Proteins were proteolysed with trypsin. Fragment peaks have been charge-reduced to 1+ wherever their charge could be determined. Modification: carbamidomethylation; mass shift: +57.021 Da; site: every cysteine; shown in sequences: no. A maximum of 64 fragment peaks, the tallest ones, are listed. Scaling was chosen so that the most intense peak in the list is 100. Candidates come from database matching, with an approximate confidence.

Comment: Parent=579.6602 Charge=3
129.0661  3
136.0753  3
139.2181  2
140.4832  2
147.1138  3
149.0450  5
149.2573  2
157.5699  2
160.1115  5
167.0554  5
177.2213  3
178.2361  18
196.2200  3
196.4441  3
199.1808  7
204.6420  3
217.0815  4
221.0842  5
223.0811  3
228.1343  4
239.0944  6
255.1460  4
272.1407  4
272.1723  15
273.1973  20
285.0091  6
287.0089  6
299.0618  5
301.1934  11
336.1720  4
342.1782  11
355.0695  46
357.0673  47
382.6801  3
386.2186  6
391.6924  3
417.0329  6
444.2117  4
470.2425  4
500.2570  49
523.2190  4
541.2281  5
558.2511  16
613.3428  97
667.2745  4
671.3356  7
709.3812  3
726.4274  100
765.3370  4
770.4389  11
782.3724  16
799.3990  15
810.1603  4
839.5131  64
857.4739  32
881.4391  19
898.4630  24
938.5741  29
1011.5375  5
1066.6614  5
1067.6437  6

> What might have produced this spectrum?
TDLNNLQVLLINNPR (high, 99%)

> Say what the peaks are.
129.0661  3 [unassigned]
136.0753  3 [unassigned]
139.2181  2 [unassigned]
140.4832  2 [unassigned]
147.1138  3 [unassigned]
149.0450  5 [unassigned]
149.2573  2 [unassigned]
157.5699  2 [unassigned]
160.1115  5 [unassigned]
167.0554  5 [unassigned]
177.2213  3 [unassigned]
178.2361  18 [unassigned]
196.2200  3 [unassigned]
196.4441  3 [unassigned]
199.1808  7 [unassigned]
204.6420  3 [unassigned]
217.0815  4 [b2]
221.0842  5 [unassigned]
223.0811  3 [unassigned]
228.1343  4 [internal LN]
239.0944  6 [unassigned]
255.1460  4 [y2-NH3]
272.1407  4 [unassigned]
272.1723  15 [y2]
273.1973  20 [unassigned]
285.0091  6 [unassigned]
287.0089  6 [unassigned]
299.0618  5 [unassigned]
301.1934  11 [unassigned]
336.1720  4 [unassigned]
342.1782  11 [internal LNN]
355.0695  46 [unassigned]
357.0673  47 [unassigned]
382.6801  3 [unassigned]
386.2186  6 [y3]
391.6924  3 [unassigned]
417.0329  6 [unassigned]
444.2117  4 [b4]
470.2425  4 [unassigned]
500.2570  49 [y4]
523.2190  4 [unassigned]
541.2281  5 [b5-NH3]
558.2511  16 [b5]
613.3428  97 [y5]
667.2745  4 [unassigned]
671.3356  7 [b6]
709.3812  3 [unassigned]
726.4274  100 [y6]
765.3370  4 [unassigned]
770.4389  11 [unassigned]
782.3724  16 [b7-NH3]
799.3990  15 [b7]
810.1603  4 [unassigned]
839.5131  64 [y7]
857.4739  32 [unassigned]
881.4391  19 [b8-NH3]
898.4630  24 [b8]
938.5741  29 [y8]
1011.5375  5 [b9]
1066.6614  5 [unassigned]
1067.6437  6 [unassigned]

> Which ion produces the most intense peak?
The ion y6 accounts for m/z 726.4274: the last 6 residues (LINNPR), charge 1+.

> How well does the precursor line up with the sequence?
Calculated m/z 579.6600 implies an error of +0.4 ppm.

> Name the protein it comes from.
SFRICE_012829 (SFRICE_012829, A0A2H1VC61, Spodoptera frugiperda), residues 489 to 503 (not unique: other genes encoding it, 2).

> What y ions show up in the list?
y2, y3, y4, y5, y6, y7 and y8.